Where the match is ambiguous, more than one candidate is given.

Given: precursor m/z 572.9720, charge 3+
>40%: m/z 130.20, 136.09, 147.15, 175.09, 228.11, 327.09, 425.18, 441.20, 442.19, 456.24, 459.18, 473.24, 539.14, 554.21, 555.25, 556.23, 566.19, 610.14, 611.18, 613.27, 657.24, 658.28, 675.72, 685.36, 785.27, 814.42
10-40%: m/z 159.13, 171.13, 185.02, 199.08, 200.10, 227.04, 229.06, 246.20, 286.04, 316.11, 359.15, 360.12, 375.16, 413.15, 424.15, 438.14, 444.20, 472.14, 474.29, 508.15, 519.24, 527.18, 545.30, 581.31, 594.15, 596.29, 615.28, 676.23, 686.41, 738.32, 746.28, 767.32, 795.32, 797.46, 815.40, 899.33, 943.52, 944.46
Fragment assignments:
147.15  y1+
246.20  y2+
359.15  y3+
473.24  y4+
685.36  y6+
814.42  y7+
943.52  y8+
472.14  y8++
795.32  y14++
459.18  b4+
228.11  y2-H2O+
327.09  b3-H2O+
554.21  b5-H2O+ or y5-H2O+
474.29  y4+ isotope
815.40  y7+ isotope
Interpretation: QSENITTEELVNIVK
Estimated probability: 99%
PTMs: none | Molecular formula: C73H125N19O28 | Error: +0.0 ppm | Share of listed intensity explained: 26% | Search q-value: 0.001 | Protein: Ycf66-like protein (Tery_3901, Q10XT8) | Residues: 135-149 | Protein's organism: Trichodesmium erythraeum

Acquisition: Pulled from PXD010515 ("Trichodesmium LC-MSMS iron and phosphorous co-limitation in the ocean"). Species: Trichodesmium erythraeum IMS101. Proteins extracted, embedded in polyacrylamide tube gel, reduced, alkylated, trypsin digested, peptides extracted; label-free LC-MS/MS on Orbitrap Fusion. Conditions of this sample: strain: IMS101. Enzymatic digestion was performed using trypsin. Instrument for these spectra: Orbitrap Fusion. Fragments were measured at unit resolution, so match them within 0.5 m/z.